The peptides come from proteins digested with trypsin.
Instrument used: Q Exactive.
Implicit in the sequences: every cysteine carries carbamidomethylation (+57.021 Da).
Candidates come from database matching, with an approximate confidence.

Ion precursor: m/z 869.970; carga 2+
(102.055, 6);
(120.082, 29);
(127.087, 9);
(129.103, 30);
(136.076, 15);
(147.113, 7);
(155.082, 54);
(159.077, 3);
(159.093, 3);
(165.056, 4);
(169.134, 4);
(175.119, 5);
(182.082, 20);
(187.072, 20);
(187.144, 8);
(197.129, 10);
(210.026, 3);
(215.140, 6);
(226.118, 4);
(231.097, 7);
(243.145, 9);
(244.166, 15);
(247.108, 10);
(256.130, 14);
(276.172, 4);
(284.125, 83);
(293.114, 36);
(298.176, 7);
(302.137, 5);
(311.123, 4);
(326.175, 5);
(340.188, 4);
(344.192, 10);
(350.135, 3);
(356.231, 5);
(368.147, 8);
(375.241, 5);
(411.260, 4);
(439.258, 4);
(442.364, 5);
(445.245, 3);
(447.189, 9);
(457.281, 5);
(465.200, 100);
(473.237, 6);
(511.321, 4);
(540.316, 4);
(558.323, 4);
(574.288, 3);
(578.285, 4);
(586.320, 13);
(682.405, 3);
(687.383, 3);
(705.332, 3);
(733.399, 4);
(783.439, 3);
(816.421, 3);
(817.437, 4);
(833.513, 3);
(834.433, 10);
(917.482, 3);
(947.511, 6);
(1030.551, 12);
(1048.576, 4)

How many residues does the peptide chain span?
Number of residues: 15.

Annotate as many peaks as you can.
- 182.082: y1
- 311.123: y2
- 368.147: y3
- 465.200: y4
- 578.285: y5
- 243.145: b2
- 344.192: b3
- 473.237: b4
- 586.320: b5
- 733.399: b6
- 834.433: b7
- 947.511: b8
- 1048.576: b9
- 293.114: y2-H2O
- 350.135: y3-H2O
- 447.189: y4-H2O
- 226.118: b2-NH3
- 816.421: b7-H2O
- 1030.551: b9-H2O
- 445.245: a4
- 558.323: a5
- 127.087: internal-PG-CO
- 155.082: internal-PG
- 159.077: internal-GE-CO
- 187.072: internal-GE
- 187.144: internal-TI-CO
- 197.129: internal-TI-H2O
- 215.140: internal-TI
- 231.097: internal-TE
- 284.125: internal-PGE
- 102.055: immonium E
- 120.082: immonium F
- 136.076: immonium Y

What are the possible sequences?
- NKTEIFTITLLPGEY, probability 0.99

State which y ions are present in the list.
y1, y2, y3, y4 and y5.